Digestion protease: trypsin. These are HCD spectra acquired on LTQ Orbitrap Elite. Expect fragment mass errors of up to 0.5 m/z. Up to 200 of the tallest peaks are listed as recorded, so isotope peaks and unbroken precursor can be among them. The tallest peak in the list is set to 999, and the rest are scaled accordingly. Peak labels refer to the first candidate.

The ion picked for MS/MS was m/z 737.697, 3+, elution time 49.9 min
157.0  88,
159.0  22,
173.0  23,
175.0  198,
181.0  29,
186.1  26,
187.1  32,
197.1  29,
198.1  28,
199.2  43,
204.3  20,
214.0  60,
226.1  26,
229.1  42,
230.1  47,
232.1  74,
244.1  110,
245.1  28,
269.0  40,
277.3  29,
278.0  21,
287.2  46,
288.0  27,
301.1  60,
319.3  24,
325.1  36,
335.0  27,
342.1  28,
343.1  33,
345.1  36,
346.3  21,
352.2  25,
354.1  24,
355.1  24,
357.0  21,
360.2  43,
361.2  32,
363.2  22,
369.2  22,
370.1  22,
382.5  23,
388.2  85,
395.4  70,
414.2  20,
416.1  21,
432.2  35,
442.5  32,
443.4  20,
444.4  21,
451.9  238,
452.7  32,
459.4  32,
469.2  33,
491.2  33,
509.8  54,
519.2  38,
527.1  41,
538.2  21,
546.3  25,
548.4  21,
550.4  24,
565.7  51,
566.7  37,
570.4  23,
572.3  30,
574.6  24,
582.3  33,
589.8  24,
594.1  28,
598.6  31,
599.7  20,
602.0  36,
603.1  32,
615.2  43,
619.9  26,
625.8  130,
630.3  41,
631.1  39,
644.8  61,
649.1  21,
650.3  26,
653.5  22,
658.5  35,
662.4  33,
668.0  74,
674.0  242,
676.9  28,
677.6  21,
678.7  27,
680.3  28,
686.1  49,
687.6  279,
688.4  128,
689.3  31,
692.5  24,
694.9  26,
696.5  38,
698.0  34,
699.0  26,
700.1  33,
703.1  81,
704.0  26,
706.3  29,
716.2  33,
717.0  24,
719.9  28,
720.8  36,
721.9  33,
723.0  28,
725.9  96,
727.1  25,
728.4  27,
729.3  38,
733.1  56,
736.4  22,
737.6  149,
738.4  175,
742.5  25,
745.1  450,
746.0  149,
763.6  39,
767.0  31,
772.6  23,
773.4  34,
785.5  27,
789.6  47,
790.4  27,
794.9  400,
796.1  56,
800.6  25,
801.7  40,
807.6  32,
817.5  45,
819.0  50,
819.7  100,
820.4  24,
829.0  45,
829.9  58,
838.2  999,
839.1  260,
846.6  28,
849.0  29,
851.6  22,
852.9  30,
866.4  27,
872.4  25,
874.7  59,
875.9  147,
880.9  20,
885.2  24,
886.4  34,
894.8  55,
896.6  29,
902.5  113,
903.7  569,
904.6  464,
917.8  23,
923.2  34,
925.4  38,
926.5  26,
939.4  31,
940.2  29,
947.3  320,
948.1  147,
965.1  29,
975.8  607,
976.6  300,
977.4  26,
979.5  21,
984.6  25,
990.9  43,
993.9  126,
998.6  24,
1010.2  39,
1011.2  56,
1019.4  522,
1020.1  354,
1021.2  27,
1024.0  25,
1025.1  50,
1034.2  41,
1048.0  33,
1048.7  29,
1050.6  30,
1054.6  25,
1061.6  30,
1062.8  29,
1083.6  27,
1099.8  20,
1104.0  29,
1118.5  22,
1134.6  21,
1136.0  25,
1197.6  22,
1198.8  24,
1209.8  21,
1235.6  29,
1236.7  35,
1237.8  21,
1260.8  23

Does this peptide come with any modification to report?
None.

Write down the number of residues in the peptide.
A total of 20 residues.

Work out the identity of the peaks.
838.2 -> y14^2+ or b9 | 975.8 -> y17^2+ | 903.7 -> y15^2+ | 1019.4 -> y18^2+ or b19^2+ | 745.1 -> y12^2+ | 794.9 -> y13^2+ | 947.3 -> y16^2+ | 687.6 -> y11^2+ | 451.9 -> y7^2+ | 175.0 -> y1 or b2 | 875.9 -> b17-H2O^2+ or b17-NH3^2+ | 625.8 -> y16-H2O^3+ | 902.5 -> y7 | 244.1 -> b3-H2O | 157.0 -> b2-H2O or y1-H2O | 388.2 -> b5-H2O

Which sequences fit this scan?
SSSGSMSVDNELDIPTFLRR (very strong)